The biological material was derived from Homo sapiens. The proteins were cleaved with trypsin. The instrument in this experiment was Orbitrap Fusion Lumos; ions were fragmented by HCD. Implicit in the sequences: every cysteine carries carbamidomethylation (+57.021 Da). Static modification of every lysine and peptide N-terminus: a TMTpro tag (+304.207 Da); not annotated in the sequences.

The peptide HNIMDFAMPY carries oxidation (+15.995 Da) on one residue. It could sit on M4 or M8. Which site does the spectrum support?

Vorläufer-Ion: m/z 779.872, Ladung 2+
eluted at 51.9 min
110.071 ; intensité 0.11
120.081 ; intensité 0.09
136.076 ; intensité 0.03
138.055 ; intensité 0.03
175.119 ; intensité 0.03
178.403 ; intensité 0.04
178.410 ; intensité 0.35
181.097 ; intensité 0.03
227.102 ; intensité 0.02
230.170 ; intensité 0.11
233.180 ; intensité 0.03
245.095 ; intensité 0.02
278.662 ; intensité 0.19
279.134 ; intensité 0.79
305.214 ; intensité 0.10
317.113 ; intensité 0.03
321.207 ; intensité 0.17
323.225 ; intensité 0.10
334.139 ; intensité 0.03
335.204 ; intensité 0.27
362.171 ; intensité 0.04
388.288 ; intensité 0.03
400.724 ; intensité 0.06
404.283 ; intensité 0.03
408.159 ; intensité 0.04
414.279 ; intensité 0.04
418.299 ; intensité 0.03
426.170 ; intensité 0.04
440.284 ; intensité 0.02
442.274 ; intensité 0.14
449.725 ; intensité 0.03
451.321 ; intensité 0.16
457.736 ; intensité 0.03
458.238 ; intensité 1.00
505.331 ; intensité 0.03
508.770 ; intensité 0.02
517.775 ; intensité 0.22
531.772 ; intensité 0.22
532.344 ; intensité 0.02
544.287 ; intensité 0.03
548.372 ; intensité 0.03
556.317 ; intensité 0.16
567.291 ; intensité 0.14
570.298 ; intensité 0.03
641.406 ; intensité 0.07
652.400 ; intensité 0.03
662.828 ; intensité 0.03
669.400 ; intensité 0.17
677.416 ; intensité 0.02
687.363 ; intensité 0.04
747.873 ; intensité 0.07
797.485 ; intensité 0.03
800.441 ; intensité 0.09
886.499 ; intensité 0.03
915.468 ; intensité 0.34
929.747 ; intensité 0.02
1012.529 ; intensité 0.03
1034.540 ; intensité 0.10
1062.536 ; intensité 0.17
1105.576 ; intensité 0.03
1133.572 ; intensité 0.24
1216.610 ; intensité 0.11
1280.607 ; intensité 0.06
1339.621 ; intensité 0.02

When tested against b5 2+ at 458.238, b5 at 915.468 and b7 at 1133.572, the placement at M8 holds and the placement at M4 does not. The modification lies on M8, hence HNIMDFAM[+15.9949]PY.

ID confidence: confident
Ion assignments: imm. H = 110.071, imm. F = 120.081, imm. Y = 136.076, internal M[+15.9949]P = 245.095, y2 = 279.134, whole tag = 305.214, internal DFA = 334.139, y3-CH4SO = 362.171, y3-H2O = 408.159, a1 = 414.279, y3 = 426.170, b1 = 442.274, b5-NH3 2+ = 449.725, b5 2+ = 458.238, b6 2+ = 531.772, b2 = 556.317, b7 2+ = 567.291, a3 = 641.406, b3 = 669.400, precursor-CH4SO 2+ = 747.873, b4 = 800.441, b5 = 915.468, a6 = 1034.540, b6 = 1062.536, a7 = 1105.576, b7 = 1133.572, b8-CH4SO = 1216.610, b8 = 1280.607